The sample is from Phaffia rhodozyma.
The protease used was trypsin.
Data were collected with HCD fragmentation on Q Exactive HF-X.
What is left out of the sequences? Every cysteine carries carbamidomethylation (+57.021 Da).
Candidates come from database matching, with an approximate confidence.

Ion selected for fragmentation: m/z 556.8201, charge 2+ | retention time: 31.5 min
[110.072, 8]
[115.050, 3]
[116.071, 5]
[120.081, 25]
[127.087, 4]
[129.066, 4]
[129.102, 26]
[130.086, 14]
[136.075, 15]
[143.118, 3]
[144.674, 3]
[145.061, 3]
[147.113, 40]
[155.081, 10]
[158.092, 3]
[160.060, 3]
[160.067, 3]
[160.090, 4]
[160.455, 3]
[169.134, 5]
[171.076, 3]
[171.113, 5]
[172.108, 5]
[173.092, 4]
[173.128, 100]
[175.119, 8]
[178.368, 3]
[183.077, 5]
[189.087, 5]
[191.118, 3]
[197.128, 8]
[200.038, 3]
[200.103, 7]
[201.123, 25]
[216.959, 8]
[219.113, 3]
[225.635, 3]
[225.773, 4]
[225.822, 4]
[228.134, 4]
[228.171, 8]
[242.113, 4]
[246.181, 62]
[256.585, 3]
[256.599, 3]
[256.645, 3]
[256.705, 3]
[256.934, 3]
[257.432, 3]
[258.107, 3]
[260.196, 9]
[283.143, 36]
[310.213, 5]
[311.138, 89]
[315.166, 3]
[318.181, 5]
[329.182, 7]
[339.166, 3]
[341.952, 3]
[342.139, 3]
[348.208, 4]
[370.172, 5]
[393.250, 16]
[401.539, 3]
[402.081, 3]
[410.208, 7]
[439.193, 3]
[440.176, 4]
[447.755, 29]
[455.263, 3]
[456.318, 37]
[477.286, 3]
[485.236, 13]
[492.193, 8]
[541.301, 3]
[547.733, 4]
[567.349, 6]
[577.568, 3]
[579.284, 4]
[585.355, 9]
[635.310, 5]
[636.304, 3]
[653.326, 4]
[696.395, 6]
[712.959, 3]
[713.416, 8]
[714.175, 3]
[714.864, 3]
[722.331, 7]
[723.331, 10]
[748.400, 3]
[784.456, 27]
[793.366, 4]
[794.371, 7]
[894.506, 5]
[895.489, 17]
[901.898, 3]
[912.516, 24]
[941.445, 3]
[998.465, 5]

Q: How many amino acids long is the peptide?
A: A total of 10 residues.

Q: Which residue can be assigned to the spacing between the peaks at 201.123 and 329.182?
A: They sit 128.059 apart, and that matches glutamine (Q) (residue mass 128.059).

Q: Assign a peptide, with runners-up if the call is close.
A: TVQAQEPVIK, probability 0.99

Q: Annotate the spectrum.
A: 147.113 is y1 | 260.196 is y2 | 456.318 is y4 | 585.355 is y5 | 713.416 is y6 | 784.456 is y7 | 912.516 is y8 | 201.123 is b2 | 329.182 is b3 | 129.102 is y1-H2O | 130.086 is y1-NH3 | 567.349 is y5-H2O | 696.395 is y6-NH3 | 348.208 is y6-H2O^2+ | 894.506 is y8-H2O | 895.489 is y8-NH3 | 447.755 is y8-H2O^2+ | 173.128 is a2 | 310.213 is int(PVI)

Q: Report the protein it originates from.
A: U4/U6.U5 snRNP associated protein (A0A0F7SMY5), residues 411 to 420.

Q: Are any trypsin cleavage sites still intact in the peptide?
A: No site was missed.

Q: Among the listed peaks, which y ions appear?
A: y1, y2, y4, y5, y6, y7 and y8.